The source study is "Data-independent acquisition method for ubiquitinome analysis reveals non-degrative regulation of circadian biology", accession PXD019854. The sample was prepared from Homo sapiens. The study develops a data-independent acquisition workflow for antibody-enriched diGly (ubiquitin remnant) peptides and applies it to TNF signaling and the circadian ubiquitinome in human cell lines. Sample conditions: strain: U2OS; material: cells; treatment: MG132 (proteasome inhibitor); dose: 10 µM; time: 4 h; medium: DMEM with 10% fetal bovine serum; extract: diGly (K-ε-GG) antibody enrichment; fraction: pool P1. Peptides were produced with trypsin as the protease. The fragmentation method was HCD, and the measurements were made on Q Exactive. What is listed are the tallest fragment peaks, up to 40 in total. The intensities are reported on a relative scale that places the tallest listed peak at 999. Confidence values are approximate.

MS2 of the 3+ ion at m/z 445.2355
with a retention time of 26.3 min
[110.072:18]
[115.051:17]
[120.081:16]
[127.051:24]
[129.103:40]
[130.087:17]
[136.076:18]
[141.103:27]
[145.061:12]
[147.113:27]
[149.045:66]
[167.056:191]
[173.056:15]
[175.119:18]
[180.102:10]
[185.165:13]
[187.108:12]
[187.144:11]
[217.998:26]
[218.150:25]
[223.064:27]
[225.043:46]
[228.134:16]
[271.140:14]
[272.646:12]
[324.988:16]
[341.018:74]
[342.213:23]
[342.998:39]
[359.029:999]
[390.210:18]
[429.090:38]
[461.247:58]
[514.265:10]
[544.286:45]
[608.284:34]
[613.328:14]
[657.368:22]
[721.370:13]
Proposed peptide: GDVK[+114.0429]VIM[+15.9949]ATNR
Chance of being right: 90%
Next best: none found
Elemental formula: C54H96N18O19S
Monoisotopic mass: 1332.6820 Da
Mass error: +2.0 ppm
Backbone bonds with an ion: 7 of 10
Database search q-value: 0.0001
Protein's organism: Homo sapiens
Ions assigned: 145.06 (a2); 173.06 (b2); 175.12 (y1); 390.21 (y3); 461.25 (y4); 514.27 (b4); 544.29 (y5-CH4SO); 608.28 (y5); 613.33 (b5); 657.37 (y6-CH4SO); 721.37 (y6)